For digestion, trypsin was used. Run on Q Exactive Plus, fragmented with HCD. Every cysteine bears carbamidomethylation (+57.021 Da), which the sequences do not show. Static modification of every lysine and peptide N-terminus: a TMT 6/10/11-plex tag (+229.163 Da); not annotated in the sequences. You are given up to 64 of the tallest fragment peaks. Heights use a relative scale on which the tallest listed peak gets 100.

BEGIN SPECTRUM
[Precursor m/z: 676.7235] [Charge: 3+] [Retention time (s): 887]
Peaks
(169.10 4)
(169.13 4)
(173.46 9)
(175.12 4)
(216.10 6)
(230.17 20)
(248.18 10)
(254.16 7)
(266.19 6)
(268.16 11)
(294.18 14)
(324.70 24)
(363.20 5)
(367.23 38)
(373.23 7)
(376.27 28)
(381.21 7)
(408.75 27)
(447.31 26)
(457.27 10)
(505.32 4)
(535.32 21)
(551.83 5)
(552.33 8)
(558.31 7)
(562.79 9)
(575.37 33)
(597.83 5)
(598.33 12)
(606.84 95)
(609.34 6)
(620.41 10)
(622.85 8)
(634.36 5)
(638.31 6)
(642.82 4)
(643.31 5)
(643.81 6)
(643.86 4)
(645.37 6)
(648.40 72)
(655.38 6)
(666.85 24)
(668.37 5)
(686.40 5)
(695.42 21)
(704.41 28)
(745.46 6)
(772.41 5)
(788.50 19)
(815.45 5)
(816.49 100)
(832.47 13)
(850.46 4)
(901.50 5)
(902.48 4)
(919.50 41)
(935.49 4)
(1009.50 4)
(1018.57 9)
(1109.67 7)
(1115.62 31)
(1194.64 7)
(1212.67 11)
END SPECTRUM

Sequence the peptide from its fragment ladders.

Neutral mass 2027.149 Da (precursor m/z 676.7235, 3+).

Take water plus a proton (19.018) as the start and read the y series from the C-terminus:
y1 376.27: +357.25 = K(+229.16)
y2 447.31: +71.04 = A
y3 575.37: +128.06 = Q
y4 704.41: +129.04 = E
y5 832.47: +128.06 = Q
y6 919.50: +87.03 = S
y7 1018.57: +99.07 = V
y8 1115.62: +97.05 = P
y9 1212.67: +97.05 = P
From the final y ion to the full peptide (MH+): 815.49 = a stretch of undetermined residues

b series, reading in from the N-terminus, initial value a proton (1.007):
b1 367.23: +366.22 = H with the terminal +229.16
b3 535.32: +168.09 = a gap that fits A + P (order open)
b4 648.40: +113.08 = L/I
b5 745.46: +97.06 = P
b6 816.49: +71.03 = A
b(n) 1109.67: +293.18 = a gap that fits H + R (order open)

Sequence with mass gaps: H[gap 168.09]LPAPPVSQEQAK. L stands for leucine or isoleucine, which have the same mass.

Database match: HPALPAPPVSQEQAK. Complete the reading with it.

The gap of 168.09 is PA, calculated 168.090.
The peptide's calculated mass is 2027.157 Da.

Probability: 99%
Labelled peaks: internal PA at 169.10, internal SQ at 216.10, cleaved tag at 230.17, b3++ at 268.16, internal PPV at 294.18, b4++ at 324.70, internal PAPP at 363.20, b1+ at 367.23, b5++ at 373.23, y1+ at 376.27, internal PPVS at 381.21, b6++ at 408.75, y2+ at 447.31, b7++ at 457.27, b3+ at 535.32, y8++ at 558.31, y3+ at 575.37, y9-H2O++ at 597.83, y9-NH3++ at 598.33, y9++ at 606.84, a4+ at 620.41, internal PPVSQE at 638.31, b4+ at 648.40, y4-H2O+ at 686.40, y4+ at 704.41, b5+ at 745.46, a6+ at 788.50, y5-NH3+ at 815.45, b6+ at 816.49, y5+ at 832.47, y6-NH3+ at 902.48, y6+ at 919.50, y7+ at 1018.57, b9+ at 1109.67, y8+ at 1115.62, y9+ at 1212.67